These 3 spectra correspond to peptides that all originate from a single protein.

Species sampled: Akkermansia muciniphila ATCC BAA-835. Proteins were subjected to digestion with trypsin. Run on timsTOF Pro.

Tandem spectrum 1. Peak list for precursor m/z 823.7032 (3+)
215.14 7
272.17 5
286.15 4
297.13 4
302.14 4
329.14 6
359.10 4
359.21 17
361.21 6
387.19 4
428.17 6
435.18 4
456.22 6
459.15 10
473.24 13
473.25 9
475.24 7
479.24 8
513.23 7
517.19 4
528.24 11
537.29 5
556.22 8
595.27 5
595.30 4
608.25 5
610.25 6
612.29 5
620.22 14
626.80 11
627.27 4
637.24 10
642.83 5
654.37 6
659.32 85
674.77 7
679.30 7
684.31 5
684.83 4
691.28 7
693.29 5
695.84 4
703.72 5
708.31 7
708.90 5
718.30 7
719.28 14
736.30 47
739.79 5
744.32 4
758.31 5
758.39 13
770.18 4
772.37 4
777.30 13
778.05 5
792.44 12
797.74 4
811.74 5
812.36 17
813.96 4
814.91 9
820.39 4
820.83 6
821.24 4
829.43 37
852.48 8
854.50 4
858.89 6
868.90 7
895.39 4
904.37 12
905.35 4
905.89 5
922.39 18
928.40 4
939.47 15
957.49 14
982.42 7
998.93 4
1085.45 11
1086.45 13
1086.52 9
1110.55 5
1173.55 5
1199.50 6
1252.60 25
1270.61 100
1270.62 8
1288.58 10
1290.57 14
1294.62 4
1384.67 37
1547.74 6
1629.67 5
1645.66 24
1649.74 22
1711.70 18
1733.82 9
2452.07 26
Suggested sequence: QSC(+57.02)FGGVWYNPSEQAVWNSPR
Probability: 0.99
Assignments: 659.32 y5; 736.30 b7; 1384.67 y12; 829.43 y7; 1252.60 y11-H2O; 922.39 b8; 1711.70 b15; 359.21 y3; 939.47 y8-H2O; 719.28 b7-NH3; 957.49 y8; 620.22 b6-NH3; 473.24 y4; 758.39 y6; 1086.45 b9 isotope; 904.37 b8-H2O; 1085.45 b9; 626.80 y11-H2O^2+; 637.24 b6; 1086.52 y9; 1733.82 y14; 479.24 y8^2+; 1270.62 y11; 718.30 b7-H2O; 513.23 PSEQA internal; 708.31 a7; 1547.74 y13; 456.22 y4-NH3; 1199.50 b10; 858.89 y14-NH3^2+; 428.17 NPSE internal; 1173.55 y10; 272.17 y2; 612.29 PSEQAV internal; 684.31 y12-NH3^2+; 359.10 b3-NH3; 905.35 b8-NH3

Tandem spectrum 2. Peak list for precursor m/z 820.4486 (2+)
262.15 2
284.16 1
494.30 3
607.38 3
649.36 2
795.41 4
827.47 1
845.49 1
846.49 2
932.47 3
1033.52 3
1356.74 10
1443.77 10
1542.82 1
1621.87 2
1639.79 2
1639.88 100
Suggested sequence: PVSPLITHPLHADSR
Probability: 0.99
Assignments: 1639.88 precursor; 1356.74 y12; 1443.77 y13; 795.41 y7; 494.30 b5; 1033.52 y9; 607.38 b6; 932.47 y8; 262.15 y2; 845.49 b8; 1542.82 y14; 284.16 b3; 827.47 b8-H2O

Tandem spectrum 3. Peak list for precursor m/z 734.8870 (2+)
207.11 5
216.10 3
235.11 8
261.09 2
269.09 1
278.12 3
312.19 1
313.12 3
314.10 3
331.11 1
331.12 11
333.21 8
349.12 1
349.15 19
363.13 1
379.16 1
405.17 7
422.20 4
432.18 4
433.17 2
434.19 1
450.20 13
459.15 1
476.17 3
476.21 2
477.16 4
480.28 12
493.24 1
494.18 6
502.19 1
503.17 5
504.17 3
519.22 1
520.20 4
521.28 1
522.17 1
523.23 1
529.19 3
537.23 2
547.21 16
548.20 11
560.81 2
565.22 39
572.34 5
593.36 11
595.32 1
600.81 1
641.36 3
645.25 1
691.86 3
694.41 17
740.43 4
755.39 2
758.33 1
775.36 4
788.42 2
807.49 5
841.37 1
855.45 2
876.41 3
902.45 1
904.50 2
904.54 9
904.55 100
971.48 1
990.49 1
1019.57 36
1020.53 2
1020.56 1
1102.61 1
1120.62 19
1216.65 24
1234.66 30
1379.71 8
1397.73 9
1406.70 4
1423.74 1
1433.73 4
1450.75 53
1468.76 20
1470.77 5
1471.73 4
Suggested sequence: AYNTDPITLFSVK
Probability: 0.99
Assignments: 904.55 y8; 565.22 b5; 1019.57 y9; 1234.66 y11; 1216.65 y11-H2O; 1468.76 precursor; 349.15 b3; 1120.62 y10; 694.41 y6; 547.21 b5-H2O; 450.20 b4; 480.28 y4; 548.20 b5-NH3; 593.36 y5; 331.12 NTD internal; 1397.73 y12; 333.21 y3; 235.11 b2; 1379.71 y12-H2O; 494.18 YNTD internal; 207.11 a2; 572.34 PITLF internal; 807.49 y7; 432.18 b4-H2O; 422.20 a4; 775.36 b7; 216.10 NT internal; 876.41 b8; 560.81 y10^2+; 537.23 a5; 433.17 b4-NH3; 312.19 PIT internal; 645.25 b6-NH3; 971.48 b9-H2O; 758.33 b7-NH3; 1102.61 y10-H2O

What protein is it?
DUF3313 domain-containing protein (Amuc_1105, B2UR46).

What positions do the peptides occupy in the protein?
PVSPLITHPLHADSR (2-16), QSCFGGVWYNPSEQAVWNSPR (17-37), AYNTDPITLFSVK (165-177).

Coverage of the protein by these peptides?
22% of the sequence (49 out of 219 residues).